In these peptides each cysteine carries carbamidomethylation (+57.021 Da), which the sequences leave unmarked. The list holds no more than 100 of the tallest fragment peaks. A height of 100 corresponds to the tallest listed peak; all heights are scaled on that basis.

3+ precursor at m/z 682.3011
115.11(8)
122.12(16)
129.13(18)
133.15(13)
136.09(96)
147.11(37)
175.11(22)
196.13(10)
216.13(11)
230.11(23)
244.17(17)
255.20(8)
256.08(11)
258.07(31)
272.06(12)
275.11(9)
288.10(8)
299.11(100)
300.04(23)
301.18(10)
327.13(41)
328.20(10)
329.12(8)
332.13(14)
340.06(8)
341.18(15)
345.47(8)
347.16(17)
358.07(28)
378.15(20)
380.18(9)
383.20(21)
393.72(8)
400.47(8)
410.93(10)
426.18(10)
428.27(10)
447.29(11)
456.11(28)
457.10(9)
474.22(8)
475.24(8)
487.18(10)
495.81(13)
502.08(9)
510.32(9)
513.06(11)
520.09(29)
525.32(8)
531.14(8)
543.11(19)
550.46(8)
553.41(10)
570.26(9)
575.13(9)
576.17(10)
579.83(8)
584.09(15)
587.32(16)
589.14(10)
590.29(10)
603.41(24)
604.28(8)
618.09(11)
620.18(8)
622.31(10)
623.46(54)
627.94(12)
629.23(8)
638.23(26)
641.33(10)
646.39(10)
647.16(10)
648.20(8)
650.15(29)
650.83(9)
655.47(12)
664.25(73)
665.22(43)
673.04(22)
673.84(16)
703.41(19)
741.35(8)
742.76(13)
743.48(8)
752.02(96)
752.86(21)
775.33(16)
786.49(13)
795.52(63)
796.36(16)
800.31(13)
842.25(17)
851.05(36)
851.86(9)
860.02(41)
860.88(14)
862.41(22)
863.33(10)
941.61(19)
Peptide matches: {"YYESPCPASQSGDGVDGKK": "very strong"}
Molecular formula: C86H129N23O33S; Theoretical neutral mass: 2043.8844 Da; Precursor error: -1.4 ppm; Explained intensity: 48%; Cleavages seen: 14 of 18; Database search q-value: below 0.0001; Taxon: Mus musculus; Precursor neutral mass: 2043.881 Da; Residues the ladder does not order: P7-Q10, G14-V15
Fragment matches: {"299.11": "a2", "752.02": "y15++", "136.09": "immonium Y", "664.25": "b12++", "795.52": "y16++", "623.46": "y13++", "860.02": "y17++", "327.13": "b2", "147.11": "y1", "851.05": "y17-H2O++", "456.11": "b3", "603.41": "y6", "862.41": "y9", "703.41": "y14++", "543.11": "b4", "941.61": "y18++", "129.13": "y1-H2O", "775.33": "y8", "332.13": "y3", "800.31": "b6", "447.29": "y4", "863.33": "y9 13C", "457.10": "b3 13C", "275.11": "y2", "604.28": "y6 13C", "288.10": "y9+++", "741.35": "b14-H2O++"}

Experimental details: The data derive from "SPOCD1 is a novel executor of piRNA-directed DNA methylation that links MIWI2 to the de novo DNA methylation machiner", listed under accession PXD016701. The sample is from Mus musculus. The sample was digested using trypsin. Spectra were recorded on Orbitrap Fusion Lumos using HCD fragmentation. Low-resolution MS/MS; allow 0.5 m/z on fragment masses.